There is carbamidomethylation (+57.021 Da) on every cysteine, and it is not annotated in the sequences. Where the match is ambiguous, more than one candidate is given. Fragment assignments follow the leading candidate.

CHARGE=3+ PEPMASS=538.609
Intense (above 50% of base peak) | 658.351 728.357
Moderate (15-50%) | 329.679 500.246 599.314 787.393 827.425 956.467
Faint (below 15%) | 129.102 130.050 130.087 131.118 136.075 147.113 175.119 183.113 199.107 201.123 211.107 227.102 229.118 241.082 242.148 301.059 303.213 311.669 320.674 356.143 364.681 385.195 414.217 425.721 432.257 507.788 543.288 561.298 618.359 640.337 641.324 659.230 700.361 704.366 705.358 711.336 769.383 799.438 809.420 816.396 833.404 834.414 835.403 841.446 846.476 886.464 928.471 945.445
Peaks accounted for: 175.119 [y1]; 303.213 [y2]; 432.257 [y3]; 561.298 [y4]; 658.351 [y5]; 329.679 [y5(2+)]; 787.393 [y6]; 886.464 [y7]; 500.246 [b4]; 599.314 [b5]; 728.357 [b6]; 364.681 [b6(2+)]; 827.425 [b7]; 414.217 [b7(2+)]; 956.467 [b8]; 543.288 [y4-18]; 640.337 [y5-18]; 641.324 [y5-17]; 320.674 [y5-18(2+)]; 769.383 [y6-18]; 385.195 [y6-18(2+)]; 711.336 [b6-17]; 809.420 [b7-18]; 700.361 [a6]; 928.471 [a8]; 199.107 [internal EP-28]; 201.123 [internal VE-28]; 211.107 [internal VE-18]; 227.102 [internal EP]; 229.118 [internal VE]; 356.143 [internal EPE]
Peptide: DRVEVEVEPEEKR
ID confidence: 0.98
Mods: none
Elemental formula: C67H112N20O26
Explained intensity: 88%
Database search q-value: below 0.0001
Order not fixed by the main ion series: D1-E4

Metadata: The sample comes from Nasonia vitripennis. Protein cleavage by trypsin. Which instrument? Q Exactive HF.